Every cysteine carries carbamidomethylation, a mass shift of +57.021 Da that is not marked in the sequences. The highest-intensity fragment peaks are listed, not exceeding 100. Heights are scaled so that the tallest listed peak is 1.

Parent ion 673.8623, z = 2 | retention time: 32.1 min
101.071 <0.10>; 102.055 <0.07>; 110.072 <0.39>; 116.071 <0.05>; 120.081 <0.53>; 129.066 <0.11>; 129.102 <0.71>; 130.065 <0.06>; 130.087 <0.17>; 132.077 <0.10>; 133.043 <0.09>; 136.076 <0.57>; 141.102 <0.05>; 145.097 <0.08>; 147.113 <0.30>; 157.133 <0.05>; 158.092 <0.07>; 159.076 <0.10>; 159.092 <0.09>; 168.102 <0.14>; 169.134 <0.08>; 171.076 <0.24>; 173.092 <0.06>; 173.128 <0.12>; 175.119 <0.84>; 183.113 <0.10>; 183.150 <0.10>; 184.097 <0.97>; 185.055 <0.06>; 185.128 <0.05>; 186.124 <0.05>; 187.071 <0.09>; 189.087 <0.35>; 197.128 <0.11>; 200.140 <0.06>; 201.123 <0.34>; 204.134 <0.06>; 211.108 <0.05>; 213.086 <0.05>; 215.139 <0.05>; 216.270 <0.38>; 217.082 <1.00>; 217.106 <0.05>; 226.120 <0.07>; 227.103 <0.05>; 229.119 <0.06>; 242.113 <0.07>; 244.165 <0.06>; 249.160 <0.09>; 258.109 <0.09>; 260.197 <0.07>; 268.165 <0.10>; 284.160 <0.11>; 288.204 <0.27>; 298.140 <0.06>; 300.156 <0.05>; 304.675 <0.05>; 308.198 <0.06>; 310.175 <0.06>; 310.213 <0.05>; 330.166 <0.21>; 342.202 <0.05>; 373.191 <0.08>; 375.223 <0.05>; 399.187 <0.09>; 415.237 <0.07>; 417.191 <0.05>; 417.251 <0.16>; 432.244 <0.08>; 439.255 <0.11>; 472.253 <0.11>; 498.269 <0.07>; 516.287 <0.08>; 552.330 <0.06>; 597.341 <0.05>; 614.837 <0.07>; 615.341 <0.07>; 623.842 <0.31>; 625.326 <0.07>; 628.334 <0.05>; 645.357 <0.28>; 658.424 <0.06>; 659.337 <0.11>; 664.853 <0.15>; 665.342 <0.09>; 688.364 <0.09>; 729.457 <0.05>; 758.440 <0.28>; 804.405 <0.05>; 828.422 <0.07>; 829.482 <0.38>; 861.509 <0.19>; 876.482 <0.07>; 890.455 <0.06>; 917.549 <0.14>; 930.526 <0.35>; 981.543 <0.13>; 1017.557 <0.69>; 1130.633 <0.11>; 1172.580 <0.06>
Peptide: TDISTALK[+100.0160]EIR
Chance of being right: 99%
Elemental formula: C57H99N15O22
Calculated monoisotopic mass: 1345.7089 Da
Mass error: +0.8 ppm
Share of listed intensity explained: 34%
Protein match: Neurofilament medium polypeptide (Nefm, P08553)
Protein positions: 262-272
Protein's organism: Mus musculus
Order not shown by the fragments: T1-D2, K8-E9
Fragment matches:
- b2, 217.08
- y1, 175.12
- y8, 1017.56
- y6, 829.48
- a2, 189.09
- y7, 930.53
- y4, 645.36
- y5, 758.44
- y2, 288.20
- b3, 330.17
- p-H2O^2, 664.85
- y9, 1130.63
- b4-H2O, 399.19
- p-NH3^2, 665.34
- Imm-E, 102.06
- y1-NH3, 158.09
- y4-NH3, 628.33

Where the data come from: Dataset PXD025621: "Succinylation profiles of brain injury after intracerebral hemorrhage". Material from Mus musculus was analysed. Sample conditions: strain: C57BL/6; material: brain tissue; treatment: sham (saline injection); time: 3 days after surgery; extract: succinyllysine-enriched peptides. The proteins had been digested by trypsin. Data were collected with HCD fragmentation on Q Exactive HF.